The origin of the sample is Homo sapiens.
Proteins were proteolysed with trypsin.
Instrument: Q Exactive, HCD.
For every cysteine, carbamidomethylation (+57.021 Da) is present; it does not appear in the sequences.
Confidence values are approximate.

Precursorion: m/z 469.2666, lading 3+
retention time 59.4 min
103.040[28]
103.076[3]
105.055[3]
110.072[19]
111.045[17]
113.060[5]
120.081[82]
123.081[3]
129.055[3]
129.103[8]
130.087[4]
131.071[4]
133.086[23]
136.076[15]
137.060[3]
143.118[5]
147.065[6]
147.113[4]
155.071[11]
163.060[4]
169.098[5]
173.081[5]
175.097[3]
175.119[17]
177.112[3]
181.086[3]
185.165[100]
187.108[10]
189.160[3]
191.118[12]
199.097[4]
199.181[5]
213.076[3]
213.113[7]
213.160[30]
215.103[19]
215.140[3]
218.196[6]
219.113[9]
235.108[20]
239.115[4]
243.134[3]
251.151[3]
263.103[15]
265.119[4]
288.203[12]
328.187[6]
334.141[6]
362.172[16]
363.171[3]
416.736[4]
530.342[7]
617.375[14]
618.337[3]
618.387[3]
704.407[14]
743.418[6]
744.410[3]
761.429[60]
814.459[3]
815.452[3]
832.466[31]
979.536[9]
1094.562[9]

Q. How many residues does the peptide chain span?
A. 12 amino acid residues.

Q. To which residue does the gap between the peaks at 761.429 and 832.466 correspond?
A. The two peaks differ by 71.037; this matches alanine (A), residue mass 71.037.

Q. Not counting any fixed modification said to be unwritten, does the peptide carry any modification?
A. Yes - a diglycine remnant of ubiquitin on K10.

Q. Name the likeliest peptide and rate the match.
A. VIVDFAGSSK[+114.0429]LR
Confidence: 99%
Close rivals: none

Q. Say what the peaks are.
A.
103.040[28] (?)
103.076[3] (?)
105.055[3] (?)
110.072[19] (?)
111.045[17] (?)
113.060[5] (?)
120.081[82] (imm F)
123.081[3] (?)
129.055[3] (?)
129.103[8] (?)
130.087[4] (?)
131.071[4] (?)
133.086[23] (?)
136.076[15] (?)
137.060[3] (?)
143.118[5] (?)
147.065[6] (?)
147.113[4] (?)
155.071[11] (?)
163.060[4] (?)
169.098[5] (?)
173.081[5] (?)
175.097[3] (?)
175.119[17] (y1)
177.112[3] (?)
181.086[3] (?)
185.165[100] (a2)
187.108[10] (int VD-CO)
189.160[3] (?)
191.118[12] (int FA-CO)
199.097[4] (?)
199.181[5] (?)
213.076[3] (?)
213.113[7] (?)
213.160[30] (b2)
215.103[19] (int VD)
215.140[3] (?)
218.196[6] (?)
219.113[9] (int FA)
235.108[20] (int DF-CO)
239.115[4] (?)
243.134[3] (?)
251.151[3] (?)
263.103[15] (int DF)
265.119[4] (?)
288.203[12] (y2)
328.187[6] (int IVD)
334.141[6] (int DFA)
362.172[16] (int VDF)
363.171[3] (?)
416.736[4] (y7(2+))
530.342[7] (y3)
617.375[14] (y4)
618.337[3] (?)
618.387[3] (?)
704.407[14] (y5)
743.418[6] (y6-H2O)
744.410[3] (?)
761.429[60] (y6)
814.459[3] (y7-H2O)
815.452[3] (?)
832.466[31] (y7)
979.536[9] (y8)
1094.562[9] (y9)